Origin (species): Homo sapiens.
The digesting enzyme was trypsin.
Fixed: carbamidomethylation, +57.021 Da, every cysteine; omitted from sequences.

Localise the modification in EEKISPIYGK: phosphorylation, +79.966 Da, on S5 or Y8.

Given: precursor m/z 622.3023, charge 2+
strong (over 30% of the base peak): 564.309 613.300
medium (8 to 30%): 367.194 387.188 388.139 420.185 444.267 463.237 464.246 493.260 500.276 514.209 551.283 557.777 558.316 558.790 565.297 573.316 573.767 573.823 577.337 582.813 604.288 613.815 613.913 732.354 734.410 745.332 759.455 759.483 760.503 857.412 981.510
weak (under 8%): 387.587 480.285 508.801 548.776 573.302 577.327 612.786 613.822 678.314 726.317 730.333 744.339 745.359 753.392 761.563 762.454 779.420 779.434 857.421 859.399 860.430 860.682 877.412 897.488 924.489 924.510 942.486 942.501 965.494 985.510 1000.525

site: S5 | peptide: EEKIS(+79.97)PIYGK. Supporting ion data: y3 at 367.194, y4 at 480.285 and y5 at 577.337. Fit: S5, not Y8.

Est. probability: 99%
Peaks accounted for: 367.194 is y3, 387.188 is b3, 444.267 is y8-H3PO4++, 480.285 is y4, 493.260 is y8++, 500.276 is b4, 508.801 is y9-H3PO4++, 548.776 is y9-H2O++, 557.777 is y9++, 573.316 is prec-H3PO4++, 573.823 is prec-H3PO4++ iso1, 577.337 is y5, 613.300 is prec-H2O++, 726.317 is y6-H2O, 744.339 is y6, 759.455 is y7-H3PO4, 779.434 is b7-H3PO4, 857.421 is y7, 859.399 is b7-H2O, 877.412 is b7, 942.486 is b8-H3PO4, 985.510 is y8